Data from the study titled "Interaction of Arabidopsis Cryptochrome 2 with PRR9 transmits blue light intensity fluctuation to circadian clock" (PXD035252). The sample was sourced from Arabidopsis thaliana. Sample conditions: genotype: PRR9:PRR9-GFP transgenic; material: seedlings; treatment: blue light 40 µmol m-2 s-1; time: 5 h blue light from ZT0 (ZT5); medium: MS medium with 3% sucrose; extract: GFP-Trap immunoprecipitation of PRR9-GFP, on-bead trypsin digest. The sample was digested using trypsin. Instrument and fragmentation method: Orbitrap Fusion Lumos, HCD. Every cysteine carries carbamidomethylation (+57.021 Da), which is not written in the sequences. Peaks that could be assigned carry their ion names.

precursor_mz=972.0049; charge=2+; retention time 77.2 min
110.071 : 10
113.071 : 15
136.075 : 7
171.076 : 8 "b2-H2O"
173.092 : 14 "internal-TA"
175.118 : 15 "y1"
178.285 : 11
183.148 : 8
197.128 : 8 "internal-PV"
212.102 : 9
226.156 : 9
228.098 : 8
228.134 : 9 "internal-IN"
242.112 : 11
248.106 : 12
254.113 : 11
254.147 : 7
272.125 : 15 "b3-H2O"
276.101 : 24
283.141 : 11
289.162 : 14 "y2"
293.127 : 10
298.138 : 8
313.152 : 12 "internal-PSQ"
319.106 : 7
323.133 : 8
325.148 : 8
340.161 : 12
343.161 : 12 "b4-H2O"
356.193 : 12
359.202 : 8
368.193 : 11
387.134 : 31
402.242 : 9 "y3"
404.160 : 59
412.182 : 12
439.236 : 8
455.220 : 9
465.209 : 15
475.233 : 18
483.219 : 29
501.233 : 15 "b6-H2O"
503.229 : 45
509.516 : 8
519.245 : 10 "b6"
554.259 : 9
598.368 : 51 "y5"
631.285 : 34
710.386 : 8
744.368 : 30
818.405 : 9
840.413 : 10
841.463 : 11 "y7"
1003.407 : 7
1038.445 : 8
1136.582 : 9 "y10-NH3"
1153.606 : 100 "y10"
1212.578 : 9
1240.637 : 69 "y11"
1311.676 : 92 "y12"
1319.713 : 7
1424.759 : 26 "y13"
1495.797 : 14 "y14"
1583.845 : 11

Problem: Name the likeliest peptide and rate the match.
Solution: TSTASAIASPSQGWPVINR (confidence 99%)

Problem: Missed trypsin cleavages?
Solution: Missed sites: 0.